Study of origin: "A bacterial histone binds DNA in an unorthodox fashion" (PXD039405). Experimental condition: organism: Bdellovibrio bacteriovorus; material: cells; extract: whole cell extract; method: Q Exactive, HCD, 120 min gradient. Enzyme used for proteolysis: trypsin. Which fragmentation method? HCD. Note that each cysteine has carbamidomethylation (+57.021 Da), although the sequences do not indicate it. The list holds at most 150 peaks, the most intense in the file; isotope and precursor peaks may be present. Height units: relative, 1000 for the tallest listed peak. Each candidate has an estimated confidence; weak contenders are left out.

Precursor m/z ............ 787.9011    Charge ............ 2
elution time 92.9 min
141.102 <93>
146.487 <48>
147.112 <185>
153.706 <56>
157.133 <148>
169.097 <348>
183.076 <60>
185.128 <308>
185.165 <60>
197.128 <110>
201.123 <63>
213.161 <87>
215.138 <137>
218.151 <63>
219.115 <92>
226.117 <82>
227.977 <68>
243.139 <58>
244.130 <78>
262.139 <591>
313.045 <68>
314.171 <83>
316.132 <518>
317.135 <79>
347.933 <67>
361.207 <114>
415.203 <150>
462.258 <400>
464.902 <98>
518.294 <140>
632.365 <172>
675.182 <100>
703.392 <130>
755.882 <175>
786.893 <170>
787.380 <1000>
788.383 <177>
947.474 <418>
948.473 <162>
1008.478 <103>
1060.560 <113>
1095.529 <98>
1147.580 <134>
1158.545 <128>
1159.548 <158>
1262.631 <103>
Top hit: LAENSLDEAGITVN[+0.9840]K (prob. 0.99)
Elemental formula: C66H111N17O27; Calculated monoisotopic mass: 1573.7835 Da; Matched intensity: 44%; Backbone bonds with an ion: 11 of 14; Organism: Bdellovibrio bacteriovorus; Observed mass: 1573.788 Da
Peak annotations: y1 147.112 | y2 262.139 | y3 361.207 | y4 462.258 | y6 632.365 | y7 703.392 | y9 947.474 | y10 1060.560 | y11 1147.580 | b2 185.128 | b3 314.171 | y2-H2O 244.130 | b11-H2O 1095.529 | a2 157.133 | int IT-H2O 197.128 | int SL 201.123 | int IT 215.138 | y9 13C 948.473